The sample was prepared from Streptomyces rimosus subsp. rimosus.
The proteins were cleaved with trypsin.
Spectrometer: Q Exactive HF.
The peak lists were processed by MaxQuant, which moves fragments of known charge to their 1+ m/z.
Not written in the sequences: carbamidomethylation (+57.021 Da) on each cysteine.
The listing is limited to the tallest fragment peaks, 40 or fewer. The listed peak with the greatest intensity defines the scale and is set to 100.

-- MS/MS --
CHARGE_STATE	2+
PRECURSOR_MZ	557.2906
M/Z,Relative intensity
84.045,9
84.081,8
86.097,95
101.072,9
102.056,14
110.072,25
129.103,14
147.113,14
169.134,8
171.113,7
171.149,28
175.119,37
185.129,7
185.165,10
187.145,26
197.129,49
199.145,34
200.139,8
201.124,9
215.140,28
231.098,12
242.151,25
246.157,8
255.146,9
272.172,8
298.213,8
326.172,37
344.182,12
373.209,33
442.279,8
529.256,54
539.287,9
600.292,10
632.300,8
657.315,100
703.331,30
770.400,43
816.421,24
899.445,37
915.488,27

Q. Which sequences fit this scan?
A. LTEIGAPCPR
Estimated confidence: near certain

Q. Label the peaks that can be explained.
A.
y1	175.119
y2	272.172
y4	529.256
y5	600.292
y6	657.315
y7	770.400
y8	899.445
b2	215.140
b3	344.182
y2-NH3	255.146
b2-H2O	197.129
b3-H2O	326.172
a2	187.145
internal IG	171.113
internal TE	231.098
internal IGA	242.151
Imm-E-H2O	84.045
Imm-L/I	86.097
Imm-E	102.056

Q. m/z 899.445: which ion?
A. The peak at m/z 899.445 is y8: the last 8 residues (EIGAPCPR), charge 1+.

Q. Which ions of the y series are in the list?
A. y1, y2, y4, y5, y6, y7 and y8.